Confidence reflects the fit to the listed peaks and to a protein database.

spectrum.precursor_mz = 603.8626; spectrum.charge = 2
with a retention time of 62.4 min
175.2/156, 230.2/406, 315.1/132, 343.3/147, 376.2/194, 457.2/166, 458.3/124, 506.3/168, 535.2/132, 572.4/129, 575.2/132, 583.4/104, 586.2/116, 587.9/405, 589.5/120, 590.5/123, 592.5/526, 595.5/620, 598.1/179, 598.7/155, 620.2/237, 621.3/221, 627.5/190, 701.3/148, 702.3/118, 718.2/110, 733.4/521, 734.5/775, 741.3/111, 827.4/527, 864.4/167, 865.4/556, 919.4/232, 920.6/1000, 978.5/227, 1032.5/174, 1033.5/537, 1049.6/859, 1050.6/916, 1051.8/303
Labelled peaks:
y1 +R 175.2
y5 701.3
y6 +Y 864.4
b1 +(tmt)-L 343.3
b2 +Y 506.3
b3 +N 620.2
b4 +I 733.4
b5 +W 919.4
b6 +I 1032.5
y3-17 457.2
a1 315.1
Hits:
  (tmt)-LYNIWIR, confident, 98%
Mods: a TMT 6/10/11-plex tag on the N-terminus
Formula: C56[13C]4H92N13[15N]O12
Error: -1.4 ppm
Share of listed intensity explained: 18%
Bond coverage: 6 of 6
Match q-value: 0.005
Protein match: DNA-directed RNA polymerase I subunit RPA1 (POLR1A, O95602)
Protein positions: 387-393
Residues whose order the peaks leave open: none

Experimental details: Taxon: Homo sapiens. Sample conditions: material: nuclear lysate; extract: streptavidin enrichment of biotin-tagged chromatin proteins. The proteins had been digested by trypsin. Fragmentation by CID; spectra measured on LTQ Orbitrap. Fragment masses are of low resolution, good to about 0.5 m/z.